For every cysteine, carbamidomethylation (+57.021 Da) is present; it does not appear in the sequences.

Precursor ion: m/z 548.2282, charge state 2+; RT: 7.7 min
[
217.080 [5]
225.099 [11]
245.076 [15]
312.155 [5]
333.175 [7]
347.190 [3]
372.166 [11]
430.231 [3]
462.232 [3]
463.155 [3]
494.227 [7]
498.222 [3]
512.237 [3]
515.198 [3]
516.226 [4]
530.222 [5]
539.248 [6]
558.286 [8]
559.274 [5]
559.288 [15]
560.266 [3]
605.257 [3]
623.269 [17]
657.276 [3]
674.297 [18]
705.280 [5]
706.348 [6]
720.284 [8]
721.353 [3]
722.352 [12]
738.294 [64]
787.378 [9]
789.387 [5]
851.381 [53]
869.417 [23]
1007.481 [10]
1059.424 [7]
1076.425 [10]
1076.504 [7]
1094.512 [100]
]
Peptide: DELDEM[Oxidation]AEK
ID confidence: confident
Runners-up: none
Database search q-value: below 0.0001; From protein: Plasma membrane-associated coenzyme Q6 reductase PGA3 (PGA3, Q12746)
Ions assigned:
217.08,a2
245.08,b2
347.19,y3
430.23,y4-CH4SO
494.23,y4
516.23,parent-CH4SO 2+
559.27,y5-CH4SO
605.26,y5-H2O
623.27,y5
674.30,y6-CH4SO
720.28,y6-H2O
738.29,y6
787.38,y7-CH4SO
851.38,y7

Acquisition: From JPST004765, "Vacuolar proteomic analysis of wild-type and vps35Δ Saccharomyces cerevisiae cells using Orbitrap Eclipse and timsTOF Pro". Species sampled: Saccharomyces cerevisiae. Digestion protease: trypsin.